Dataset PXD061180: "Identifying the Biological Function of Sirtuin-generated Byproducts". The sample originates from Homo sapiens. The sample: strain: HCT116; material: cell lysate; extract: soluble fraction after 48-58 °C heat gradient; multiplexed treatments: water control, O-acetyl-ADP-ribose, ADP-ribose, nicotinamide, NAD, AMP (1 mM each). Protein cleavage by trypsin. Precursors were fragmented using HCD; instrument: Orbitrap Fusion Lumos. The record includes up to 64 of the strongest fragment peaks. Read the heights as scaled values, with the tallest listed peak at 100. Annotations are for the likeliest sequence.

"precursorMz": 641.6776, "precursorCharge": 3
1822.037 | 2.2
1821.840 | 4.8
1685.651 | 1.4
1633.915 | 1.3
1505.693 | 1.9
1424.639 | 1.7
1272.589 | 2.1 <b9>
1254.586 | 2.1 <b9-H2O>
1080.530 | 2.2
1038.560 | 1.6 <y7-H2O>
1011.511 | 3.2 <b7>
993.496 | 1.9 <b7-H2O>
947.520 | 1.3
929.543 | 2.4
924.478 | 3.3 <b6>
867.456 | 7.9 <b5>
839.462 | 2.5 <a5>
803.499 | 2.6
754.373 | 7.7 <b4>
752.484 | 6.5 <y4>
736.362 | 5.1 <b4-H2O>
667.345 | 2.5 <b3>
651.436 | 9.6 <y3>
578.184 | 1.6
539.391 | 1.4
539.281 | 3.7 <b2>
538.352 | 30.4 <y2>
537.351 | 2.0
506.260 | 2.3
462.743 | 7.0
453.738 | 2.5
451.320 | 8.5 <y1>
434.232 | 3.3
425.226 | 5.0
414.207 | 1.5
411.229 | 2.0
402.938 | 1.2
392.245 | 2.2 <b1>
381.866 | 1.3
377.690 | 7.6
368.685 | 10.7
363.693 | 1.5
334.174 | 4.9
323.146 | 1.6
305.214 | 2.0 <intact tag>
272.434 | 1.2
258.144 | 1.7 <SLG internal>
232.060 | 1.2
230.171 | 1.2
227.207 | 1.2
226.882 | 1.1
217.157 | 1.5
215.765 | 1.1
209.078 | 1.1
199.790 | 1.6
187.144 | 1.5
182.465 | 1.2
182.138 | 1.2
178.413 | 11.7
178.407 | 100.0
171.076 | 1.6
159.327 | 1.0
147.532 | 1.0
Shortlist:
#1 (tmtpro)-SM(ox)QSLGSC(cam)TISK(tmtpro) (very high)
Modifications: a TMTpro tag on the N-terminus, oxidation on M2, carbamidomethylation on C8 and a TMTpro tag on K12
Precursor error: +0.6 ppm
Explained intensity: 33%
Measured neutral mass: 1922.011 Da
Residues whose order the peaks leave open: none